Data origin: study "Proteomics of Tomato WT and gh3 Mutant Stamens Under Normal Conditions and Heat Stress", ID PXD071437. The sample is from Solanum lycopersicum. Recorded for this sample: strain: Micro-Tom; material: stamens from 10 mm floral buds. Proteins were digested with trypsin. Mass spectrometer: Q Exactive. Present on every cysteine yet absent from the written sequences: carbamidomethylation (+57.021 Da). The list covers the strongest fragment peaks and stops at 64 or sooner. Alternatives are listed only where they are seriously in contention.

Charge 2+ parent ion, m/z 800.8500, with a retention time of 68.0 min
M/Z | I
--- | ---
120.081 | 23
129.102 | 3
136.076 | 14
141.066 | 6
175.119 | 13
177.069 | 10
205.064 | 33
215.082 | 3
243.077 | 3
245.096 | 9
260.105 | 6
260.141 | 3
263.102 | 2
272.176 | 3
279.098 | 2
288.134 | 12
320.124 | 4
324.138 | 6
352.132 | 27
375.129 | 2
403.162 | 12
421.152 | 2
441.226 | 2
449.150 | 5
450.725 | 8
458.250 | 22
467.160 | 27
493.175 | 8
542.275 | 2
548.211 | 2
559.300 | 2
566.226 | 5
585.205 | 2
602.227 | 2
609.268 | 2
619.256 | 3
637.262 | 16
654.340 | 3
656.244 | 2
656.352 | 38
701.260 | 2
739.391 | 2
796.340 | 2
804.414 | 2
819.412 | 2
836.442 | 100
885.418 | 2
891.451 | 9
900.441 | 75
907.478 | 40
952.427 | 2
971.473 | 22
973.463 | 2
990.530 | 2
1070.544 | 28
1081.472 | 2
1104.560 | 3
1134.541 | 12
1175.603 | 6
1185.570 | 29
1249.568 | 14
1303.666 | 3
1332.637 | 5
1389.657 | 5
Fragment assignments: 120.081 (immonium F); 136.076 (immonium Y); 141.066 (b_2-64); 175.119 (y_1); 177.069 (a_2); 205.064 (b_2); 245.096 (int PM[Oxidation]); 263.102 (int FD); 279.098 (int DY); 288.134 (b_3-64); 320.124 (int GFD); 324.138 (a_3); 352.132 (b_3); 403.162 (b_4-64); 441.226 (y_3-17); 449.150 (b_4-18); 450.725 (y_7(2+)); 458.250 (y_3); 467.160 (b_4); 542.275 (y_4-17); 559.300 (y_4); 566.226 (b_5-64); 637.262 (b_6-64); 656.352 (y_5); 701.260 (b_6); 739.391 (y_6-64); 836.442 (y_7-64); 900.441 (y_7); 907.478 (y_8-64); 971.473 (y_8); 1070.544 (y_9-64); 1134.541 (y_9); 1185.570 (y_10-64); 1249.568 (y_10); 1332.637 (y_11-64); 1389.657 (y_12-64)
Rank 1: M[Oxidation]GFDYAPM[Oxidation]PTPWR
Conf.: 0.95
Competing matches: MGYDYAPM[Oxidation]PTPWR [0.05]
Another sequence also explains some of the peaks.
Calculated monoisotopic mass: 1599.6850 Da
Error: +0.3 ppm
Backbone bonds with an ion: 9 of 12
Measured neutral mass: 1599.685 Da
Stretches of unproven order: M1-G2, P7-M8, P11-W12